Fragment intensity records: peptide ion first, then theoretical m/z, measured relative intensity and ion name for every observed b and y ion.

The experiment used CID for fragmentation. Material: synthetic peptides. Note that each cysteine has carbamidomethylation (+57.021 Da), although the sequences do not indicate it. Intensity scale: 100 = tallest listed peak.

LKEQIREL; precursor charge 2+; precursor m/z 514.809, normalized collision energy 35
242.186	16 [b2]
371.229	11 [b3]
384.740	3 [b6++]
417.246	16 [y3]
449.261	13 [b7++]
458.267	58 [y7++]
499.287	3 [b4]
530.330	12 [y4]
612.372	3 [b5]
658.388	26 [y5]
768.473	4 [b6]
787.431	100 [y6]
897.515	1 [b7]
915.526	2 [y7]

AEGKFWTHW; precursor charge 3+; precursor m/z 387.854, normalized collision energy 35
201.087	14 [b2]
205.097	3 [y1]
342.156	4 [y2]
360.179	2 [b6++]
443.204	2 [y3]
479.233	3 [b8++]
481.238	100 [y7++]
545.759	16 [y8++]
776.352	2 [y5]